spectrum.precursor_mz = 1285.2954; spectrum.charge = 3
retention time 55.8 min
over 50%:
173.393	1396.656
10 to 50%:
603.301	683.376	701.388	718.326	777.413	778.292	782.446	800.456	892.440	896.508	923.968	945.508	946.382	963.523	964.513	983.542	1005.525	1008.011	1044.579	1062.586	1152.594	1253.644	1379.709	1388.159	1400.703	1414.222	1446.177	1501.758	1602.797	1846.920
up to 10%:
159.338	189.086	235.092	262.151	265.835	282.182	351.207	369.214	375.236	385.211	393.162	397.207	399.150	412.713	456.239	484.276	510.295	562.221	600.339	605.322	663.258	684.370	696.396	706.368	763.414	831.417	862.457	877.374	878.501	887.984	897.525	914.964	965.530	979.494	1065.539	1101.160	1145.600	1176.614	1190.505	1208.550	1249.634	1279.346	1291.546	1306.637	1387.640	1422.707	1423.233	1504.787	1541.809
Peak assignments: {"y25++": 1396.656, "y16": 1846.920, "b10": 1062.586, "y11": 1253.644, "y16++": 923.968, "y8": 892.440, "y9": 1005.525, "y10": 1152.594, "b9": 963.523, "b8-H2O": 782.446, "b8": 800.456, "b10-H2O": 1044.579, "y26++": 1446.177, "y18++": 1008.011, "y13": 1501.758, "b9-H2O": 945.508, "y7": 777.413, "y14": 1602.797, "y12": 1400.703, "b7-H2O": 683.376, "y25-NH3++": 1388.159, "b7": 701.388, "y6": 706.368, "y5": 605.322, "y3": 375.236, "b5-H2O": 484.276, "y25-H2O++": 1387.640, "y19++": 1065.539, "internal PADD": 399.150, "y16-H2O++": 914.964, "internal PADDY": 562.221, "y2": 262.151, "internal TS": 189.086}
ID: SITSLQAVYVPADDYTDPAPFTTFTFLDATTELSR, probability 99%
Modifications: none; Formula: C175H261N39O59; Theoretical neutral mass: 3852.8622 Da; Cleavages seen: 19 of 34; Taxon: Ferrimicrobium acidiphilum; Order taken from the database: S1-A7, P11-T16, P18-A19, P20-F21, T31-E32, S34-R35

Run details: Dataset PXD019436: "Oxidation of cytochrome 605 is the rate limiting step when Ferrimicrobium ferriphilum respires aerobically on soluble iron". Material from Ferrimicrobium acidiphilum DSM 19497 was analysed. Experimental condition: run type: fraction series; strain: DSM 19497; material: cells; fraction: basic reverse phase fraction 02. Digestion was done with trypsin. Acquired on Orbitrap Fusion with HCD.